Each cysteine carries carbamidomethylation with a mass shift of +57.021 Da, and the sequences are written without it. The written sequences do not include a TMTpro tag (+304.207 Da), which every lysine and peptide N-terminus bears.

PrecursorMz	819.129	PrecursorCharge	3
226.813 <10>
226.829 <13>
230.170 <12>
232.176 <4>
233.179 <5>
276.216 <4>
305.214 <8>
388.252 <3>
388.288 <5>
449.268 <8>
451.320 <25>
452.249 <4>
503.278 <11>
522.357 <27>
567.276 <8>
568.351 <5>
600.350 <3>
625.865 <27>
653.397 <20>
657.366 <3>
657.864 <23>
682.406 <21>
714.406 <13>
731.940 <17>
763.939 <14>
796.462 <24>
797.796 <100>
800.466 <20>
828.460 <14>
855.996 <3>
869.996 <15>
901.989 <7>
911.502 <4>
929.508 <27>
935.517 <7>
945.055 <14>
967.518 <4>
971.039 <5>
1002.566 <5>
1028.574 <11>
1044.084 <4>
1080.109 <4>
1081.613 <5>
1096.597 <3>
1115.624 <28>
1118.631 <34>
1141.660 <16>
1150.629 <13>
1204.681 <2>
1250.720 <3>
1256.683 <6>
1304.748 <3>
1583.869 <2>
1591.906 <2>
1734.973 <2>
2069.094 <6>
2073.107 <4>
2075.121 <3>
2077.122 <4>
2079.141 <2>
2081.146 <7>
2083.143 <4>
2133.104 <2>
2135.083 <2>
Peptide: M(ox)DSLKDLVEFMAK
Confidence in the match: confident, 99%
Could also be: none close
Modified residues: oxidation on M1 | Cleavages seen: 10 of 12 | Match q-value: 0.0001
Ions assigned: 451.320 [y1], 522.357 [y2], 653.397 [y3], 800.466 [y4], 929.508 [y5], 1028.574 [y6], 1141.660 [y7], 1256.683 [y8], 945.055 [y11^2], 1002.566 [y12^2], 452.249 [b1], 567.276 [b2], 600.350 [b5^2], 657.864 [b6^2], 714.406 [b7^2], 763.939 [b8^2], 828.460 [b9^2], 901.989 [b10^2], 967.518 [b11^2], 911.502 [y5-18], 503.278 [b2-64], 1250.720 [b6-64], 797.796 [precursor-64^3], 305.214 [tag ion]

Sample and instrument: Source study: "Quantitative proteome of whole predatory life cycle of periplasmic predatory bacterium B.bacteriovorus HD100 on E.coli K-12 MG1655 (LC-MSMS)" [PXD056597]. Taxon: Bdellovibrio bacteriovorus HD100. Experimental condition: strain: HD100 and K-12 MG1655; material: cell pellet; genotype: wild type; medium: Ca/HEPES buffer. The digesting enzyme was trypsin. The instrument used was Orbitrap Fusion Lumos.